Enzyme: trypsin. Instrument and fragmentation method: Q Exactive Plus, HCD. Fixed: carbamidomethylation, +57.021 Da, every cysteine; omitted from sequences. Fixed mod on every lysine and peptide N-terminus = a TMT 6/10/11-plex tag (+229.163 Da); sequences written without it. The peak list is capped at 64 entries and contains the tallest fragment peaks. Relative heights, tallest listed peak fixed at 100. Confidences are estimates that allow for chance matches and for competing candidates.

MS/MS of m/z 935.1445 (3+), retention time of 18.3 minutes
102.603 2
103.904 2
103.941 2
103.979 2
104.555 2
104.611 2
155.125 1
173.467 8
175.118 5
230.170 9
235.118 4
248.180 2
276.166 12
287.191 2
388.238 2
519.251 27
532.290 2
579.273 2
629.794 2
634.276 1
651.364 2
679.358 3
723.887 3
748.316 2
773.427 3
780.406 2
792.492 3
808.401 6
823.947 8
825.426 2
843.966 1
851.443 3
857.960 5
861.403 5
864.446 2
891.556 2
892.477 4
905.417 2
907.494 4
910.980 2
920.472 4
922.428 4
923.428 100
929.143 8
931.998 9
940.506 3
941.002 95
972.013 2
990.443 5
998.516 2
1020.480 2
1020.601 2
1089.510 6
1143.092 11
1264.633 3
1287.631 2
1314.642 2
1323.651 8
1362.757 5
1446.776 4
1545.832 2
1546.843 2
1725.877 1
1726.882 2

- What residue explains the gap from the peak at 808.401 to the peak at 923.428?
  A gap of 115.027 fits aspartate (D), residue mass 115.027.

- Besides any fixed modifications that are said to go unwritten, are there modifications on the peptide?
  Nope.

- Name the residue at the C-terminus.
  It is arginine (R).

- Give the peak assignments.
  [(923.428, "b7"), (941.002, "y15++"), (519.251, "y5"), (276.166, "y2"), (1143.092, "b17++"), (230.170, "intact tag"), (931.998, "y15-H2O++"), (929.143, "precursor-H2O+++"), (823.947, "y13++"), (808.401, "b6"), (1089.510, "y10"), (990.443, "y9"), (861.403, "y8"), (857.960, "b12++"), (175.118, "y1"), (1446.776, "y11"), (235.118, "int. PH"), (892.477, "y14++"), (907.494, "b13++"), (679.358, "b5"), (1264.633, "b20++"), (723.887, "y11++"), (773.427, "y12++"), (792.492, "int. PHTVK"), (532.290, "b4"), (388.238, "b2"), (748.316, "y7"), (629.794, "b10++"), (905.417, "b7-H2O"), (998.516, "y16++"), (972.013, "b14++"), (1546.843, "y12 iso1"), (780.406, "a6"), (579.273, "b9++"), (1545.832, "y12"), (287.191, "b1"), (891.556, "int. PHTVKV"), (651.364, "a5"), (1020.480, "b8"), (634.276, "y6")]

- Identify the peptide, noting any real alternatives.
  GTGSFEDPHTVKVELNDGGETR
Conf.: confident, 99%

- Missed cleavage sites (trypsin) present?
  1 found, after K12.

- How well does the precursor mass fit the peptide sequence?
  The theoretical m/z is 935.1469, which gives an error of -2.6 ppm.